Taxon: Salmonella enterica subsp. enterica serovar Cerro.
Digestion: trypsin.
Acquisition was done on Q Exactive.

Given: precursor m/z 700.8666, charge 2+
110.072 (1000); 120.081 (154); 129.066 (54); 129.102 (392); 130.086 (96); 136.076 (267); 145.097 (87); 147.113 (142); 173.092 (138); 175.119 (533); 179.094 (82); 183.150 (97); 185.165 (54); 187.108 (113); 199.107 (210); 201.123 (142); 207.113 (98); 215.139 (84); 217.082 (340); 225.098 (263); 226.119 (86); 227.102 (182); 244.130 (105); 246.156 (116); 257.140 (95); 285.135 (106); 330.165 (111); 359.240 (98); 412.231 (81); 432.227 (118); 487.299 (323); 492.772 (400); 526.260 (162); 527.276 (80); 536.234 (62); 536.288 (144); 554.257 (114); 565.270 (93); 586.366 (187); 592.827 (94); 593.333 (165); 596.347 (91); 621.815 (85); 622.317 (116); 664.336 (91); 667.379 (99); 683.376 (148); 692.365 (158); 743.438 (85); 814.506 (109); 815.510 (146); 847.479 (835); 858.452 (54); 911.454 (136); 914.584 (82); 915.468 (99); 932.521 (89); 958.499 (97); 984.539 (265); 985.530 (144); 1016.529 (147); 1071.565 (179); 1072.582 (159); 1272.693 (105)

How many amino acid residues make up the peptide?
A total of 13 residues.

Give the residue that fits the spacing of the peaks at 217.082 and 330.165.
Subtraction gives 113.083, which matches the residue mass of leucine or isoleucine (L/I) (113.084).

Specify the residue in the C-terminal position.
Arginine, symbol R.

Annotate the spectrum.
110.072 [Imm-H], 120.081 [Imm-F], 129.066 [GA internal], 175.119 [y1], 201.123 [LS internal], 217.082 [b2], 225.098 [SH internal], 246.156 [y2], 257.140 [HF-CO internal], 285.135 [HF internal], 330.165 [b3], 359.240 [y3], 487.299 [y5], 492.772 [y9^2+], 526.260 [a5], 536.288 [y10^2+], 554.257 [b5], 586.366 [y6], 592.827 [y11^2+], 847.479 [y8], 984.539 [y9], 1071.565 [y10]

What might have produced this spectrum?
TDLSHFNVGAIAR
Estimated confidence: 99%
Could also be: none found

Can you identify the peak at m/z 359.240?
m/z 359.240: y3, the last 3 residues (IAR), charge 1+.

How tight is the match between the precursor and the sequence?
Taking 700.8677 as the calculated m/z, the error equals -1.5 ppm.